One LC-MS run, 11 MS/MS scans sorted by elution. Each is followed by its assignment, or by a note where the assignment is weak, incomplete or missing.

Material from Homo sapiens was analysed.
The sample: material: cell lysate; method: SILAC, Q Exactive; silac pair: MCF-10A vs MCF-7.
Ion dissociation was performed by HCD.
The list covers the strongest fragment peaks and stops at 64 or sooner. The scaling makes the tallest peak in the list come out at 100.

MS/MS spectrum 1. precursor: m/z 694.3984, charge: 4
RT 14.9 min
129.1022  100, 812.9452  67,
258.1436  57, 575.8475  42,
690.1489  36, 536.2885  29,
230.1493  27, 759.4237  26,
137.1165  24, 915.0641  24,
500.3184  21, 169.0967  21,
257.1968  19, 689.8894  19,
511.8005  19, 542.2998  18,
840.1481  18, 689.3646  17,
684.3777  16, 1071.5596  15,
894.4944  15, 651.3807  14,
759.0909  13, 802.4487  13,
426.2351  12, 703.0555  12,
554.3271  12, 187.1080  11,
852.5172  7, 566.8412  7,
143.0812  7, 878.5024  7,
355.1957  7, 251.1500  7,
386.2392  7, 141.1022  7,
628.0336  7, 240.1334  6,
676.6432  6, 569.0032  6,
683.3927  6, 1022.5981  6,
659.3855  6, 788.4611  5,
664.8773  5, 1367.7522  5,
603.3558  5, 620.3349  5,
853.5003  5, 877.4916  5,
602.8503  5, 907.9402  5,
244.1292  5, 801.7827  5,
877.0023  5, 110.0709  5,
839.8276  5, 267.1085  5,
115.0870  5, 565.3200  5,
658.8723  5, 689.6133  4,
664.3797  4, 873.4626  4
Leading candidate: AATKKPAPEKKPAEKKPTTEEKKPAA (prob. 99%)
Monoisotopic mass: 2773.5702 Da
Error: -2.0 ppm
Share of listed intensity explained: 65%
Taxon: Homo sapiens
Fragment assignments: y3+ at 258.1436 | y4+ at 386.2392 | y8+ at 873.4626 | y10+ at 1071.5596 | y10++ at 536.2885 | y12++ at 664.3797 | y15++ at 812.9452 | y15+++ at 542.2998 | y16++ at 877.0023 | y19+++ at 703.0555 | y21+++ at 759.0909 | y22+++ at 801.7827 | b2+ at 143.0812 | b3+ at 244.1292 | b5+ at 500.3184 | b9+ at 894.4944 | b10+ at 1022.5981 | b10++ at 511.8005 | b11++ at 575.8475 | b15++ at 788.4611 | b16++ at 852.5172 | b23+++ at 839.8276 | y3-H2O+ at 240.1334 | b4-NH3+ at 355.1957 | b7-NH3+ at 651.3807 | b11-H2O++ at 566.8412 | a2+ at 115.0870 | precursor-H2O++++ at 689.8894 | precursor-NH3++++ at 690.1489 | int PA-CO at 141.1022 | int PA at 169.0967 | int TK at 230.1493 | int KK at 257.1968 | int APEK at 426.2351 | int PAEKK at 554.3271 | y12++ iso1 at 664.8773 | y21+++ iso1 at 759.4237

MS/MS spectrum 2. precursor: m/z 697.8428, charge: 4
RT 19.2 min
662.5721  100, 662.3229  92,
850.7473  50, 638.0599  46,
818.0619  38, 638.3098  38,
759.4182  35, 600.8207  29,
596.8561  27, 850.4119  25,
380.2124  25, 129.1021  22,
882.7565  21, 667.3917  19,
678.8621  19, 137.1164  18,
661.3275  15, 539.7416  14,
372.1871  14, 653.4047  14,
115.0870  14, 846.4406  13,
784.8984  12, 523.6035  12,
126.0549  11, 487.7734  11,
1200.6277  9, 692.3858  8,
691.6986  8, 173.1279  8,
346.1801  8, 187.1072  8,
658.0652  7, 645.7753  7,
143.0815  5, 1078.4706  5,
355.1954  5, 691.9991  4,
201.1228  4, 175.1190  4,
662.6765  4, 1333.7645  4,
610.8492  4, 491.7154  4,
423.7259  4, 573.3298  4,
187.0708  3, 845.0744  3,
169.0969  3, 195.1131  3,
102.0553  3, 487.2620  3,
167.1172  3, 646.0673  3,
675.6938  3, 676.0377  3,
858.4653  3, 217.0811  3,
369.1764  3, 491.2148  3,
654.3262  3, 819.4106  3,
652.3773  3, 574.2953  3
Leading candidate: AAPPPQRDEEEPDGVPEKGKSSGPSAR (prob. 99%)
Monoisotopic mass: 2787.3424 Da
Error: -0.1 ppm
Share of listed intensity explained: 63%
Taxon: Homo sapiens
Fragment assignments: y1+ at 175.1190 | y5+ at 487.2620 | y6+ at 574.2953 | y7+ at 661.3275 | y9+ at 846.4406 | y9++ at 423.7259 | y10++ at 487.7734 | y12+ at 1200.6277 | y12++ at 600.8207 | y14++ at 678.8621 | y16++ at 784.8984 | y16+++ at 523.6035 | y23+++ at 818.0619 | y24+++ at 850.4119 | y24++++ at 638.0599 | y25+++ at 882.7565 | y25++++ at 662.3229 | b2+ at 143.0815 | a2+ at 115.0870 | int PEK at 355.1954 | int PDGV at 369.1764 | immonium E at 102.0553 | y24++++ iso1 at 638.3098 | y25++++ iso1 at 662.5721 | y24+++ iso1 at 850.7473

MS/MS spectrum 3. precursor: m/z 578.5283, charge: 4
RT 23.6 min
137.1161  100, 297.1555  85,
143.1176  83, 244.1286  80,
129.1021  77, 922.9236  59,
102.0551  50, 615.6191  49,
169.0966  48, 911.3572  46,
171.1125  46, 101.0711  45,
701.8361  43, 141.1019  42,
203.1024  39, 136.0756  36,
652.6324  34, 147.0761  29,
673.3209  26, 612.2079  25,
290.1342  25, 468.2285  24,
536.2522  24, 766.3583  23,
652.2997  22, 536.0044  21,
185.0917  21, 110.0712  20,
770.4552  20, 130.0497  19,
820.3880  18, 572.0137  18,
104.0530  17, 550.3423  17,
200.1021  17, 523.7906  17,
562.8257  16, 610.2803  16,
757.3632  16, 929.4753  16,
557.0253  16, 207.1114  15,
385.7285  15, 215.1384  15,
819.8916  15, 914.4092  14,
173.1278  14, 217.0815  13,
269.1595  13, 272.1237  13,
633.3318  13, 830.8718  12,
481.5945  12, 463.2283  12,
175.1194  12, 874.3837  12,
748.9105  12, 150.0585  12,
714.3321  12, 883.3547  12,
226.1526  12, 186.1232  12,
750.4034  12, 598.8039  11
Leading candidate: VAPAQPSEEGPGRKDENKVDGM (prob. 90%)
Monoisotopic mass: 2310.0910 Da
Error: -3.0 ppm
Share of listed intensity explained: 41%
Taxon: Homo sapiens
Fragment assignments: y1+ at 150.0585 | y12++ at 673.3209 | y13++ at 701.8361 | y13+++ at 468.2285 | y14++ at 766.3583 | y15++ at 830.8718 | y16++ at 874.3837 | y17++ at 922.9236 | y17+++ at 615.6191 | y20+++ at 714.3321 | y20++++ at 536.0044 | b2+ at 171.1125 | y14-H2O++ at 757.3632 | y17-NH3++ at 914.4092 | b7-H2O+ at 633.3318 | a2+ at 143.1176 | int VDG at 272.1237 | int PAQ at 297.1555 | int PAQPSE at 610.2803 | immonium Q at 101.0711 | immonium E at 102.0551 | immonium M at 104.0530 | y20++++ iso1 at 536.2522

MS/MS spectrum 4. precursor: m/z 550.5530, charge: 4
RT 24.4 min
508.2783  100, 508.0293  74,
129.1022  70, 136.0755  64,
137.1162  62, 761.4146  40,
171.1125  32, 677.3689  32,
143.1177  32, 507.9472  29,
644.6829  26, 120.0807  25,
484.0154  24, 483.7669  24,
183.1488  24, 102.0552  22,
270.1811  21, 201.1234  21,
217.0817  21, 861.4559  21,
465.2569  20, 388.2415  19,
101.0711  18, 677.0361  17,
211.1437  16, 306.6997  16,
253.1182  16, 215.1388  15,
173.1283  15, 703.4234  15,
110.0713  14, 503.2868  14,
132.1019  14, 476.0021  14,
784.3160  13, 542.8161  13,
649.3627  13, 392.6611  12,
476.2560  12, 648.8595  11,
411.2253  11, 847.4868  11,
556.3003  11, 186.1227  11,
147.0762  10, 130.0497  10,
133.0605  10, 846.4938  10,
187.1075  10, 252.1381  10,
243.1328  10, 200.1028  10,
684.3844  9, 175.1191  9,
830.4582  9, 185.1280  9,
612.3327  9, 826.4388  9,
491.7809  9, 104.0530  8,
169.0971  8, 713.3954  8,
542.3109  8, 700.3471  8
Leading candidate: VAPPLAEPGAGKGLRSEHREK (prob. 90%)
Monoisotopic mass: 2198.1920 Da
Error: -4.1 ppm
Share of listed intensity explained: 47%
Taxon: Homo sapiens
Fragment assignments: y9++ at 556.3003 | y11++ at 648.8595 | y12++ at 684.3844 | y14++ at 761.4146 | y14+++ at 507.9472 | y16++ at 861.4559 | y17+++ at 612.3327 | y18+++ at 644.6829 | y18++++ at 483.7669 | y19+++ at 677.0361 | y19++++ at 508.0293 | b2+ at 171.1125 | y1-H2O+ at 129.1022 | a2+ at 143.1177 | immonium E at 102.0552 | immonium H at 110.0713 | y18++++ iso1 at 484.0154 | y19++++ iso1 at 508.2783 | y11++ iso1 at 649.3627 | y19+++ iso1 at 677.3689

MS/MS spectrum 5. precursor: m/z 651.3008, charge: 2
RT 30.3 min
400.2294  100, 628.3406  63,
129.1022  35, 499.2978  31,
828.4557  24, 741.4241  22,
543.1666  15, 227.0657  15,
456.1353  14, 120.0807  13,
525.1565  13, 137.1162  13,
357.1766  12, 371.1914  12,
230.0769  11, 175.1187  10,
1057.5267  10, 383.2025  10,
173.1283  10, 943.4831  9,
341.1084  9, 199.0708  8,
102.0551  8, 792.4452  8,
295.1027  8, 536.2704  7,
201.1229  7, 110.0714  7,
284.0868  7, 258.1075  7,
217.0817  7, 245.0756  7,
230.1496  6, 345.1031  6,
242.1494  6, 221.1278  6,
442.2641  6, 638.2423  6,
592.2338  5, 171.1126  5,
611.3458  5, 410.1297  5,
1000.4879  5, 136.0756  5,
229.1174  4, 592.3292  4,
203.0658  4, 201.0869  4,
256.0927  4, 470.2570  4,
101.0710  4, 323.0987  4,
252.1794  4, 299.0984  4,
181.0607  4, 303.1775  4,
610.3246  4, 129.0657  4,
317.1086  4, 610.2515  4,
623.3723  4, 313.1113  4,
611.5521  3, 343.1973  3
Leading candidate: EDGGDSIEVPGAR (prob. 99%)
Monoisotopic mass: 1300.5895 Da
Error: -1.9 ppm
Share of listed intensity explained: 63%
Taxon: Homo sapiens
Fragment assignments: y1+ at 175.1187 | y3+ at 303.1775 | y4+ at 400.2294 | y5+ at 499.2978 | y6+ at 628.3406 | y7+ at 741.4241 | y8+ at 828.4557 | y9+ at 943.4831 | y11+ at 1057.5267 | b2+ at 245.0756 | y4-NH3+ at 383.2025 | y6-H2O+ at 610.3246 | b2-H2O+ at 227.0657 | b3-H2O+ at 284.0868 | b4-H2O+ at 341.1084 | b5-H2O+ at 456.1353 | b6-H2O+ at 543.1666 | a1+ at 102.0551 | a2+ at 217.0817 | int GA-CO at 101.0710 | int GA at 129.0657 | int SI-CO at 173.1283 | int SI at 201.1229 | int DS at 203.0658 | int EV at 229.1174 | int DGG at 230.0769 | int GGDS at 317.1086 | int DGGD at 345.1031

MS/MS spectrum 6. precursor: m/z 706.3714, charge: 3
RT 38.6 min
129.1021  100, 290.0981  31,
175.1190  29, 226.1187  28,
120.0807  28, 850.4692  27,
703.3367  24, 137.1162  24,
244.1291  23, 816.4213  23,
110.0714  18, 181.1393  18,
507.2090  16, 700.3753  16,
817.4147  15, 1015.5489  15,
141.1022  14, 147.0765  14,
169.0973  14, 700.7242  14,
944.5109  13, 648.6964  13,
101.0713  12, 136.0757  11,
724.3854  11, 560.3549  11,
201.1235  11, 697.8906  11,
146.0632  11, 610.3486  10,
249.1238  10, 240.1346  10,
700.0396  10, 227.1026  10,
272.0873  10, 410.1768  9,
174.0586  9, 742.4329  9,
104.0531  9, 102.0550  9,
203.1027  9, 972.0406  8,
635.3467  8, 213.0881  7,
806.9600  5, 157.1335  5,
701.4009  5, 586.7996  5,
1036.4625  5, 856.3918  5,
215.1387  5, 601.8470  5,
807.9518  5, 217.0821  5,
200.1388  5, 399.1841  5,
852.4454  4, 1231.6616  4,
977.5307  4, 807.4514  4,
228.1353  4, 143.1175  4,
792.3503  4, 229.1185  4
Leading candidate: (+43.01)-MDKSELVQKAKLAEQAER (prob. 99%)
Monoisotopic mass: 2116.0947 Da
Error: -1.1 ppm
Share of listed intensity explained: 23%
Taxon: Homo sapiens
Fragment assignments: y1+ at 175.1190 | y6+ at 703.3367 | y7+ at 816.4213 | y8+ at 944.5109 | y9+ at 1015.5489 | y13++ at 742.4329 | y14++ at 806.9600 | y15++ at 850.4692 | precursor-H2O+++ at 700.3753 | immonium Q at 101.0713 | immonium E at 102.0550 | immonium M at 104.0531

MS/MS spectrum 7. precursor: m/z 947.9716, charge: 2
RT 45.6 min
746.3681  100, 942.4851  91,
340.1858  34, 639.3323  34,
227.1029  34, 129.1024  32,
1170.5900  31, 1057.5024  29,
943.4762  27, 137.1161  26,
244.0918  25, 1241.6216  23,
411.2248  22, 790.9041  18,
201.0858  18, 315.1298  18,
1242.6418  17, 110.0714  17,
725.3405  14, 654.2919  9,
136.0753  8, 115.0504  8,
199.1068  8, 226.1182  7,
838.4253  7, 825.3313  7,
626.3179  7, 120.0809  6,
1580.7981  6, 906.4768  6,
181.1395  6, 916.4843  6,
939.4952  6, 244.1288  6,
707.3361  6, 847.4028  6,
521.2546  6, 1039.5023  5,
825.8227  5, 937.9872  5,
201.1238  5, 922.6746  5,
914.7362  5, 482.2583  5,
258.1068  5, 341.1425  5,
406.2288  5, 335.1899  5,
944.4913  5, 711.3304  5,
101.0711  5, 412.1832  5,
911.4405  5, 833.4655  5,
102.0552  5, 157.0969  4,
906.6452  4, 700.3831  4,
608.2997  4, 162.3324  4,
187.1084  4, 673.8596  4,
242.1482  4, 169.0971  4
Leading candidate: GGEAPELALDPVPQDASTK (prob. 99%)
Monoisotopic mass: 1893.9320 Da
Error: -1.8 ppm
Share of listed intensity explained: 72%
Taxon: Homo sapiens
Fragment assignments: y3+ at 335.1899 | y4+ at 406.2288 | y5+ at 521.2546 | y7+ at 746.3681 | y9+ at 942.4851 | y10+ at 1057.5024 | y11+ at 1170.5900 | y12+ at 1241.6216 | y15+ at 1580.7981 | y15++ at 790.9041 | b2+ at 115.0504 | b3+ at 244.0918 | b4+ at 315.1298 | b5+ at 412.1832 | b8+ at 725.3405 | b9+ at 838.4253 | y1-H2O+ at 129.1024 | y10-H2O+ at 1039.5023 | b8-H2O+ at 707.3361 | int AP at 169.0971 | int PE-CO at 199.1068 | int EA at 201.0858 | int PQ at 226.1182 | int PE at 227.1029 | int GEA at 258.1068 | int PEL at 340.1858 | int PQD at 341.1425 | int APEL at 411.2248 | int PVPQDA at 608.2997 | int PELALD at 639.3323 | immonium Q at 101.0711 | immonium E at 102.0552

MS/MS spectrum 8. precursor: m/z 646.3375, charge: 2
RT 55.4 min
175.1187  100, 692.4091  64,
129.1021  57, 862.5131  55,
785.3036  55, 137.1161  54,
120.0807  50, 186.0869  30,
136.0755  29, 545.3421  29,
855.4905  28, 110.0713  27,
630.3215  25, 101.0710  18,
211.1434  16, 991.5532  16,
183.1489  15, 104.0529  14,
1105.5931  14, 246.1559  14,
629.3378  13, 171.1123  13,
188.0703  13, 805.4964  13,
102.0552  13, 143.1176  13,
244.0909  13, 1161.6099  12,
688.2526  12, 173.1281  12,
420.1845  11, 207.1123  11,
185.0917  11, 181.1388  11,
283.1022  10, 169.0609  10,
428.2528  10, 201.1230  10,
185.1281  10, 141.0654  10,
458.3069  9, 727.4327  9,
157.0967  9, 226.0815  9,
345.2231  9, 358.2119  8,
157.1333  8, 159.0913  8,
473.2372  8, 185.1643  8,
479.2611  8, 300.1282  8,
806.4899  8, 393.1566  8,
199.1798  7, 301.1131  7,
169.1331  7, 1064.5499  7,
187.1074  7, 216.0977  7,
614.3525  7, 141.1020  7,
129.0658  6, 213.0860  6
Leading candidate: ANNEGLFSLVAR isolated at M+1 (prob. 60%); else ANN(+0.98)EGLFSLVAR (prob. 20%); else AN(+0.98)NEGLFSLVAR (prob. 10%)
Taxon: Homo sapiens
Fragment assignments for the leading candidate: y1+ at 175.1187 | y2+ at 246.1559 | y3+ at 345.2231 | y4+ at 458.3069 | y5+ at 545.3421 | y6+ at 692.4091 | y7+ at 805.4964 | y8+ at 862.5131 | y9+ at 991.5532 | y10+ at 1105.5931 | b2+ at 186.0869 | b3+ at 300.1282 | b2-NH3+ at 169.0609 | b3-NH3+ at 283.1022 | int NEG at 301.1131 | immonium E at 102.0552 | immonium F at 120.0807

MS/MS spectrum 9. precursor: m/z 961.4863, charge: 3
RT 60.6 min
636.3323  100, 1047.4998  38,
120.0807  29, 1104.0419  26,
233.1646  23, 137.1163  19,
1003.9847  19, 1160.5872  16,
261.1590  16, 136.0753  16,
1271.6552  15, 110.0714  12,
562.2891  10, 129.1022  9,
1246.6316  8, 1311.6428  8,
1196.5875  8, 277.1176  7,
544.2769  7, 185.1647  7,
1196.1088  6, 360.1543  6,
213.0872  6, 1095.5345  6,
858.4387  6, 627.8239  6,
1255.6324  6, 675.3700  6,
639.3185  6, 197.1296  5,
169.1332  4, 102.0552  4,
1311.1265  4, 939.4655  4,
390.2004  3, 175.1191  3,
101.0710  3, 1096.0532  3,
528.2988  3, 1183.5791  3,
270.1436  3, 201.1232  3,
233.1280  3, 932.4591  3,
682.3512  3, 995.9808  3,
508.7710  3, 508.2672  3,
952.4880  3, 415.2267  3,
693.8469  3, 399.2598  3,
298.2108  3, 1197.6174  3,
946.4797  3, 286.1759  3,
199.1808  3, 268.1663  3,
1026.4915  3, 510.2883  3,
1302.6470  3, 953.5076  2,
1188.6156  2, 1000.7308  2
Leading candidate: LFETALLSSGFSLEDPQTHSNRIYR isolated at M+1 (prob. 90%)
Monoisotopic mass: 2880.4406 Da
Share of listed intensity explained: 73%
Taxon: Homo sapiens
Fragment assignments: y1+ at 175.1191 | y10+ at 1271.6552 | y10++ at 636.3323 | y11++ at 693.8469 | y17++ at 1003.9847 | y18++ at 1047.4998 | y19++ at 1104.0419 | y20++ at 1160.5872 | y21++ at 1196.1088 | y22++ at 1246.6316 | b2+ at 261.1590 | b3+ at 390.2004 | b5+ at 562.2891 | b6+ at 675.3700 | y10-NH3++ at 627.8239 | y19-NH3++ at 1095.5345 | y23-NH3++ at 1302.6470 | b5-H2O+ at 544.2769 | a2+ at 233.1646 | int LS at 201.1232 | int DP at 213.0872 | int TAL-H2O at 268.1663 | int FE at 277.1176 | int TAL at 286.1759 | int ALL at 298.2108 | int TALL at 399.2598 | immonium Q at 101.0710 | immonium E at 102.0552 | immonium H at 110.0714 | immonium F at 120.0807 | immonium Y at 136.0753

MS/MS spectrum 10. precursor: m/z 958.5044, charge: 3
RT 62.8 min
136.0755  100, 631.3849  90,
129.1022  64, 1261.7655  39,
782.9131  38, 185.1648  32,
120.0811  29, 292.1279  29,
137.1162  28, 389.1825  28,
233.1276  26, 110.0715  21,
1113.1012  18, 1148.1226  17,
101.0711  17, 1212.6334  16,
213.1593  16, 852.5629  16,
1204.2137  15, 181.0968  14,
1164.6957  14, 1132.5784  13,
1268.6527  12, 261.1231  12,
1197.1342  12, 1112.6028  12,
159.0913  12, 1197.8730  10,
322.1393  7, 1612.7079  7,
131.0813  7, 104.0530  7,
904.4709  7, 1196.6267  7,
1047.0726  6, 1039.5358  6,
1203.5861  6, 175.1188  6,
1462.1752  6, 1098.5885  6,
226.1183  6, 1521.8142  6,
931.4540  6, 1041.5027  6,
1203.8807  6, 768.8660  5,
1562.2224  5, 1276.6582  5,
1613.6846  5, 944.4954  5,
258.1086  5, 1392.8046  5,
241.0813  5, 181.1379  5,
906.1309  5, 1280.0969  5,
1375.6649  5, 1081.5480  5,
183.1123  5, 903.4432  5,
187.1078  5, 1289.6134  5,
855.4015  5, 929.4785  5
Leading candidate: SAYQEAMDISKKEMPPTNPIRLGLAL (prob. 90%)
Monoisotopic mass: 2872.4827 Da
Error: +3.0 ppm
Share of listed intensity explained: 45%
Taxon: Homo sapiens
Fragment assignments: y8+ at 852.5629 | y11+ at 1164.6957 | y12+ at 1261.7655 | y12++ at 631.3849 | y13+ at 1392.8046 | y14+ at 1521.8142 | y19++ at 1047.0726 | y20++ at 1112.6028 | y21++ at 1148.1226 | y22++ at 1212.6334 | y23++ at 1276.6582 | y25+++ at 929.4785 | b3+ at 322.1393 | b14+ at 1612.7079 | b15++ at 855.4015 | a2+ at 131.0813 | int KEM at 389.1825 | immonium Q at 101.0711 | immonium M at 104.0530 | immonium Y at 136.0755 | y20++ iso1 at 1113.1012

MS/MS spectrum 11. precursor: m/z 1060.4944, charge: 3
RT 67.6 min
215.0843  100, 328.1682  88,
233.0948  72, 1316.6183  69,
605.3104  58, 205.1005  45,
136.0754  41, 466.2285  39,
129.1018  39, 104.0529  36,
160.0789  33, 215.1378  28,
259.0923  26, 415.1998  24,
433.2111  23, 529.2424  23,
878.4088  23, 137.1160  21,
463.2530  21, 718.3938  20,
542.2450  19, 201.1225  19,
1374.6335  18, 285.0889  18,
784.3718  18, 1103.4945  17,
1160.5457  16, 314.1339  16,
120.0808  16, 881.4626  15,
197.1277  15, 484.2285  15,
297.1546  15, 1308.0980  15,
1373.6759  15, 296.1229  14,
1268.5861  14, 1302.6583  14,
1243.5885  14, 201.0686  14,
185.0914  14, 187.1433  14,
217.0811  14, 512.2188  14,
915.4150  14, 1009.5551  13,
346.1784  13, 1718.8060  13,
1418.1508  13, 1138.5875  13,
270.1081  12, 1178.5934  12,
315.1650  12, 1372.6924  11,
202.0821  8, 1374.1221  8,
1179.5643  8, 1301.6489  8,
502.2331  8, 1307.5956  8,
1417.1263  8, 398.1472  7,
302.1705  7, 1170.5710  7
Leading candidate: MTLSNPSELDELMSEEAYEKYIKSIEE isolated at M+1 (prob. 90%)
Monoisotopic mass: 3177.4621 Da
Share of listed intensity explained: 68%
Taxon: Homo sapiens
Fragment assignments: y5+ at 605.3104 | y6+ at 718.3938 | y7+ at 881.4626 | y8+ at 1009.5551 | y9+ at 1138.5875 | y10+ at 1301.6489 | y11+ at 1372.6924 | y18++ at 1103.4945 | y22++ at 1316.6183 | y24++ at 1417.1263 | b2+ at 233.0948 | b3+ at 346.1784 | b4+ at 433.2111 | y2-H2O+ at 259.0923 | y22-H2O++ at 1307.5956 | y22-NH3++ at 1308.0980 | b2-H2O+ at 215.0843 | b3-H2O+ at 328.1682 | b4-H2O+ at 415.1998 | b5-H2O+ at 529.2424 | a2+ at 205.1005 | int PS at 185.0914 | int TL-CO at 187.1433 | int TL-H2O at 197.1277 | int LS at 201.1225 | int SN at 202.0821 | int TL at 215.1378 | int SE at 217.0811 | int PSE-H2O at 296.1229 | int LSN-H2O at 297.1546 | int TLS at 302.1705 | int PSE at 314.1339 | int LSN at 315.1650 | int PSELD at 542.2450 | immonium M at 104.0529 | immonium Y at 136.0754 | y10+ iso1 at 1302.6583